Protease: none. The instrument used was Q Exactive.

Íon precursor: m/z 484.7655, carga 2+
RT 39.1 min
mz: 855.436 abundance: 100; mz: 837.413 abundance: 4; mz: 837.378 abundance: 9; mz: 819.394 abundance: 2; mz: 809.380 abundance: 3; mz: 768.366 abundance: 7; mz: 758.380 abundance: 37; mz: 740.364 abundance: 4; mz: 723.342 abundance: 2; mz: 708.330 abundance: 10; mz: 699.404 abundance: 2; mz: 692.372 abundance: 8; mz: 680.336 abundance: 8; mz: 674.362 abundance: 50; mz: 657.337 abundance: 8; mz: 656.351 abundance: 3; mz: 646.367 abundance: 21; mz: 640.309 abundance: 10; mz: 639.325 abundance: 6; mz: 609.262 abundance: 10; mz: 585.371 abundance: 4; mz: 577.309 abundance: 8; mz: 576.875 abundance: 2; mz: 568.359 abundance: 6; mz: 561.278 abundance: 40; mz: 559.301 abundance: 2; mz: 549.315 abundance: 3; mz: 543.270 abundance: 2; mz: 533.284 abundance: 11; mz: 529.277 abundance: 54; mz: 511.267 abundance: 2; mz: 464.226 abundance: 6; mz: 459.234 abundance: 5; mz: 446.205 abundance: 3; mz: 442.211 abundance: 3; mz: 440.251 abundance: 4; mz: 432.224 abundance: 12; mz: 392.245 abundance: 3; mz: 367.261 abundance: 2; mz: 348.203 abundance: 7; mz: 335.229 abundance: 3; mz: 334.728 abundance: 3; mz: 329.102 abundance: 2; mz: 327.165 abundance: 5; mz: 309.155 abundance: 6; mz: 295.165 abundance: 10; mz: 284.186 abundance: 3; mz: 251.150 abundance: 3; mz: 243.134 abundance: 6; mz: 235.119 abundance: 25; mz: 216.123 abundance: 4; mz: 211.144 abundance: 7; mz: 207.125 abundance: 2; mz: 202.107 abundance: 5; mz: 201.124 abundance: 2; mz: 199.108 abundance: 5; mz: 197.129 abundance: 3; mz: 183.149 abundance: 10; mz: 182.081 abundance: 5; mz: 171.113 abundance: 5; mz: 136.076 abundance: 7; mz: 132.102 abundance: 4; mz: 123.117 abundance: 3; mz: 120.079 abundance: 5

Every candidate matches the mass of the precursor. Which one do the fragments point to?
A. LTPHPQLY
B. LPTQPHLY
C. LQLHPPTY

The answer is B, LPTQPHLY. Number of matched b and y ions: 5 for A, 10 for B and 2 for C.

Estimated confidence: near certain, 99%
Marked peaks: 136.076 -> Imm-Y; 171.113 -> int. PT-CO; 182.081 -> y1; 183.149 -> a2; 199.108 -> int. PT; 207.125 -> int. PH-CO; 211.144 -> b2; 235.119 -> int. PH; 251.150 -> int. HL; 295.165 -> y2; 309.155 -> int. PTQ-H2O; 327.165 -> int. PTQ; 348.203 -> int. PHL; 432.224 -> y3; 440.251 -> b4; 464.226 -> int. TQPH; 511.267 -> y4-H2O; 529.277 -> y4; 561.278 -> int. PTQPH; 640.309 -> y5-NH3; 646.367 -> a6; 656.351 -> b6-H2O; 657.337 -> y5; 674.362 -> b6; 758.380 -> y6; 855.436 -> y7